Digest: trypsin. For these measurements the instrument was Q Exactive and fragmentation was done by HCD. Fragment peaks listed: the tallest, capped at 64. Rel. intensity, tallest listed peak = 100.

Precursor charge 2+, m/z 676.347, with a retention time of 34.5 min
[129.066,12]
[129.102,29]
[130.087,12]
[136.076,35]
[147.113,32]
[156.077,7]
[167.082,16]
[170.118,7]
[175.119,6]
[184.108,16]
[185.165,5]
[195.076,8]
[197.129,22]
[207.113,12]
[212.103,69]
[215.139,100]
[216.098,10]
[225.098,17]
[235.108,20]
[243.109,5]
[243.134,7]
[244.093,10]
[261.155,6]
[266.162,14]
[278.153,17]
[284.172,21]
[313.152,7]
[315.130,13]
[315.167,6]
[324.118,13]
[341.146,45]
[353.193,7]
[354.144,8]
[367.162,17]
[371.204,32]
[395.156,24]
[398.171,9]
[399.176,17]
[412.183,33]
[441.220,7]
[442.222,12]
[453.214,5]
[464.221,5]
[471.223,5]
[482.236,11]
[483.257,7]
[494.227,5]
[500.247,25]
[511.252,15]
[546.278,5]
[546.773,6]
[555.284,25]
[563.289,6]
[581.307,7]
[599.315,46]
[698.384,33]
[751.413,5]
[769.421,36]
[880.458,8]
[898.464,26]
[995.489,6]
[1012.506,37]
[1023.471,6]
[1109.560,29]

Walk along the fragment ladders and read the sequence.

Neutral precursor mass: 1350.679 Da, from m/z 676.347 at charge 2+.

The y ions, taken from the C-terminus, build up from water plus a proton (19.018):
y1 147.113: +128.095 = K
y2 284.172: +137.059 = H
y3 371.204: +87.032 = S
y4 500.247: +129.043 = E
y5 599.315: +99.068 = V
y6 698.384: +99.069 = V
y7 769.421: +71.037 = A
y8 898.464: +129.043 = E
y9 1012.506: +114.042 = N
y10 1109.560: +97.054 = P
From: last y ion; to: whole peptide (MH+); difference: 242.13 = maybe E + L/I, or K + N; order not shown

Result: [242.13 Da]PNEAVVESHK, incomplete where a mass is shown.

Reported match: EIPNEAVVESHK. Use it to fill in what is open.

Gap 242.13 -> EI (242.127)
The peptide's calculated mass is 1350.678 Da.

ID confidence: near certain
Peak identities: a2 at 215.139; int(PN) at 212.103; y5 at 599.315; int(PNE) at 341.146; y9 at 1012.506; y7 at 769.421; int(PNEA) at 412.183; y6 at 698.384; y1 at 147.113; y3 at 371.204; y1-H2O at 129.102; y10 at 1109.560; y8 at 898.464; y10^2 at 555.284; y4 at 500.247; y2 at 284.172; int(SH) at 225.098; int(PN-CO) at 184.108; int(PNEAV) at 511.252; y2-H2O at 266.162; int(NEA) at 315.130; y1-NH3 at 130.087; y4-H2O at 482.236; int(NE) at 244.093; int(NE-CO) at 216.098; y8-H2O at 880.458; b2 at 243.134; y8-NH3^2 at 441.220; y5-H2O at 581.307; y3-H2O at 353.193; y9-NH3 at 995.489; y10-NH3^2 at 546.773; y10-H2O^2 at 546.278; y7-H2O at 751.413